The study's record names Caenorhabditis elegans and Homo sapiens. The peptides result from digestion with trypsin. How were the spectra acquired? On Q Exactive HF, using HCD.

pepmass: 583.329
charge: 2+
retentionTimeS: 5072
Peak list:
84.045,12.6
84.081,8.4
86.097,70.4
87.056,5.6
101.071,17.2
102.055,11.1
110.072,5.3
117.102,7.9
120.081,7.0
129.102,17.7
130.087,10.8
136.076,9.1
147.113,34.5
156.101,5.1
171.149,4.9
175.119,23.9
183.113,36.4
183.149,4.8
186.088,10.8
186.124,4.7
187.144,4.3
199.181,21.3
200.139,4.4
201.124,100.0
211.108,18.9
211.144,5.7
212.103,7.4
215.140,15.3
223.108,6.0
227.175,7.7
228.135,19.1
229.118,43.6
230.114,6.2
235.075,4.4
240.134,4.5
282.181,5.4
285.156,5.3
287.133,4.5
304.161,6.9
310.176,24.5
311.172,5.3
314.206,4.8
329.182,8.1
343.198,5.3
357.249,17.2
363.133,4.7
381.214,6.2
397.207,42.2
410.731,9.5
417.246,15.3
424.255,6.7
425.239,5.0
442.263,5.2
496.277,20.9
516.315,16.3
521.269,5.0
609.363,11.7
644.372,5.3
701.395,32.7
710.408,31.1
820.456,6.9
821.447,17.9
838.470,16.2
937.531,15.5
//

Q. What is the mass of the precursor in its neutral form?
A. Taking the proton mass 1.00728 off the m/z and then multiplying by 2 gives 1164.643 Da.

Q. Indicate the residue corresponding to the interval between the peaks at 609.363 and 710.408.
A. The observed gap, 101.045, agrees with the residue mass of threonine (T), 101.048.

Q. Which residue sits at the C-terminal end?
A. K, lysine.

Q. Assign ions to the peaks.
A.
y1 +K 147.11
y2 +Y 310.18
y3 +S 397.21
y4 +V 496.28
y5 +L 609.36
y6 +T 710.41
y7 +Q 838.47
y8 +V 937.53
b2 +EV 229.12
y1-H2O 129.10
y1-NH3 130.09
y7-H2O 820.46
y7-NH3 821.45
y7-H2O²⁺ 410.73
b2-H2O 211.11
a1 102.06
a2 201.12
int(TL-CO) 187.14
int(VQ-CO) 200.14
int(QT-H2O) 212.10
int(TL) 215.14
int(VQ) 228.14
int(QT) 230.11
int(VQT-H2O) 311.17
int(VQT) 329.18
int(QTL) 343.20
int(VQTL) 442.26
immonium E-H2O 84.05
immonium K-NH3 84.08
immonium L/I 86.10
immonium Q 101.07
immonium Y 136.08

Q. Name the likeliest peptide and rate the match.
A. EVVQTLVSYK
Reliability: very high
Probable co-eluting peptide: IISM[Oxidation]QEGGNVGQVLER/3 at m/z 582.64, with y1 175.12, b2 227.18, y2 304.16, b3 314.21, y3 417.25, y4 516.32, y5 644.37, y6 701.40